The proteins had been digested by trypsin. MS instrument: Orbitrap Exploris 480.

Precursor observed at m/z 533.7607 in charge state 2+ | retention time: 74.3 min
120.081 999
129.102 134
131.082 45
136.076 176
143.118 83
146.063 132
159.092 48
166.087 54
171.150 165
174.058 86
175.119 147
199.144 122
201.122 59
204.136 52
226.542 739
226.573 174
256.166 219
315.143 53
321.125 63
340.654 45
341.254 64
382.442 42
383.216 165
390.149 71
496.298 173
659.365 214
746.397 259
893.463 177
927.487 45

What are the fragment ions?
y1 +R: 175.12
y3 +AH: 383.22
y4 +L: 496.30
y5 +Y: 659.37
y6 +S: 746.40
y7 +F: 893.46
b1 +[Acetyl]-M: 174.06
b2 +F: 321.13
b3-H2O: 390.15
a1: 146.06
F immonium: 120.08
Y immonium: 136.08

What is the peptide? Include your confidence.
[Acetyl]-MFSYLAHR 0.99

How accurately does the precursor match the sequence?
The error is +0.2 ppm, given a calculated m/z of 533.7606.

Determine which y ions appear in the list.
y1, y3, y4, y5, y6 and y7.

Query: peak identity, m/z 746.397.
m/z: 746.397 | Ion: y6 | Description: the last 6 residues (SYLAHR), charge 1+